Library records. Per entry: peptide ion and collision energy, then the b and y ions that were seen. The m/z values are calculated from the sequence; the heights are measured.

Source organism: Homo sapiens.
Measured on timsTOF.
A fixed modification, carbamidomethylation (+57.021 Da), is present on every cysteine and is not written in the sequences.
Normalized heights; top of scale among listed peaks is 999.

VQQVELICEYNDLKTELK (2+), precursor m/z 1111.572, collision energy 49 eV
356.19 (540) b3; 389.24 (518) y3; 455.26 (666) b4; 490.29 (703) y4; 584.30 (880) b5
618.38 (511) y5; 697.39 (400) b6; 731.47 (496) y6; 810.47 (999) b7; 846.49 (407) y7
960.54 (444) y8; 970.50 (385) b8; 1252.64 (414) y10; 1262.61 (200) b10; 1412.67 (481) y11
1491.68 (370) b12; 1525.76 (303) y12; 1604.76 (481) b13; 1638.84 (311) y13

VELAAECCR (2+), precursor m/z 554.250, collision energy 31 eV
229.12 (271) b2; 342.20 (748) b3; 484.28 (134) b5; 495.18 (304) y3; 624.22 (404) y4
695.26 (999) y5; 766.30 (615) y6; 879.38 (655) y7; 1008.42 (307) y8

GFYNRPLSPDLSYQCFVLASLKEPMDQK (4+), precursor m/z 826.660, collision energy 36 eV
275.17 (819) y2; 368.16 (322) b3; 424.72 (551) b7 2+; 468.24 (931) b8 2+; 573.79 (224) y10 2+
574.28 (614) b10 2+; 618.29 (687) y5; 630.34 (224) y11 2+; 630.82 (775) b11 2+; 638.30 (180) b5
674.34 (945) b12 2+; 679.87 (731) y12 2+; 735.36 (439) b6; 747.33 (205) y6; 753.41 (244) y13 2+
755.87 (599) b13 2+; 819.90 (141) b14 2+; 833.42 (409) y14 2+; 848.44 (253) b7; 875.43 (273) y7
897.45 (292) y15 2+; 935.47 (775) b8; 973.45 (336) b16 2+; 978.98 (999) y16 2+; 988.51 (190) y8
1022.50 (746) y17 2+; 1022.98 (341) b17 2+; 1075.55 (526) y9; 1079.04 (789) y18 2+; 1079.52 (599) b18 2+
1136.55 (302) y19 2+; 1146.58 (249) y10; 1147.55 (439) b10; 1185.08 (823) y20 2+; 1228.60 (414) y21 2+
1259.67 (341) y11; 1260.64 (380) b11; 1285.14 (132) y22 2+; 1347.67 (273) b12; 1358.73 (156) y12
1510.73 (346) b13

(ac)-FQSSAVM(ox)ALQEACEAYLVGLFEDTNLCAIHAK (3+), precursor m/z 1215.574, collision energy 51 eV
355.21 (855) y3; 468.29 (463) y4; 699.36 (731) y6; 794.89 (999) y14 2+; 812.44 (402) y7
926.49 (422) y8; 1142.56 (793) y10; 1326.63 (515) y23 2+; 1418.67 (422) y12; 1531.76 (443) y13
1588.78 (834) y14

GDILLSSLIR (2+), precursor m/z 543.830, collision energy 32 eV
286.14 (216) b3; 288.20 (446) y2; 399.22 (101) b4; 401.29 (344) y3; 488.32 (233) y4
575.35 (722) y5; 688.44 (999) y6; 801.52 (246) y7

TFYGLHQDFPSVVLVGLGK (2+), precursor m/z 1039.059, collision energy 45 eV
374.24 (515) y4; 469.21 (385) b4; 473.31 (689) y5; 582.29 (478) b5; 586.39 (521) y6
685.46 (329) y7; 719.35 (999) b6; 847.41 (502) b7; 962.44 (527) b8; 968.61 (397) y10
1109.51 (440) b9; 1115.68 (372) y11; 1230.71 (571) y12; 1392.66 (316) b12; 1491.73 (385) b13
1495.83 (273) y14; 1604.81 (360) b14

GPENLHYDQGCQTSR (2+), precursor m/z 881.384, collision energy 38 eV
262.15 (504) y2; 363.20 (448) y3; 511.25 (999) b5; 648.31 (906) b6; 708.31 (541) y6
811.37 (971) b7; 836.37 (523) y7; 926.40 (308) b8; 951.39 (467) y8; 1054.46 (514) b9
1114.46 (467) y9; 1251.52 (327) y10; 1399.57 (672) b12

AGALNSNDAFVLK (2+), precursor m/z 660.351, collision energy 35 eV
200.10 (41) b3; 260.20 (312) y2; 313.19 (240) b4; 359.27 (86) y3; 427.23 (178) b5
506.33 (280) y4; 514.26 (78) b6; 577.37 (244) y5; 692.40 (369) y6; 743.33 (26) b8
806.44 (322) y7; 814.37 (60) b9; 893.47 (971) y8; 961.44 (111) b10; 1007.52 (999) y9
1060.51 (37) b11; 1120.60 (144) y10; 1173.59 (48) b12; 1191.64 (68) y11; 1248.66 (24) y12

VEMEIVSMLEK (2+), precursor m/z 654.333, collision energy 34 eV
229.12 (703) b2; 276.16 (767) y2; 389.24 (623) y3; 489.20 (464) b4; 520.28 (392) y4
602.29 (512) b5; 607.31 (999) y5; 706.38 (647) y6; 819.46 (616) y7; 919.43 (527) b8
948.51 (703) y8; 1079.55 (671) y9; 1208.59 (536) y10

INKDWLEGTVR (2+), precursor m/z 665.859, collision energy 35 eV
356.23 (241) b3; 375.24 (166) y3; 432.26 (350) y4; 471.26 (456) b4; 561.30 (557) y5
657.34 (701) b5; 674.38 (605) y6; 770.42 (162) b6; 860.46 (999) y7; 899.46 (210) b7
975.49 (736) y8; 1103.58 (149) y9; 1217.63 (267) y10

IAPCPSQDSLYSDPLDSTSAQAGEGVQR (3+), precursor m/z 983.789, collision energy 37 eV
402.25 (422) y3; 442.21 (458) b4; 459.27 (999) y4; 588.31 (285) y5; 595.79 (369) y12 2+
645.33 (583) y6; 653.31 (458) y13 2+; 716.37 (285) y7; 754.36 (387) b7; 758.37 (434) y15 2+
815.89 (250) y16 2+; 844.43 (380) y8; 859.40 (363) y17 2+; 915.46 (422) y9; 956.41 (232) b9
1002.50 (345) y10; 1069.50 (268) b10; 1103.54 (583) y11; 1190.58 (232) y12; 1232.56 (399) b11
1254.58 (939) y24 2+; 1319.59 (464) b12; 1630.77 (583) y16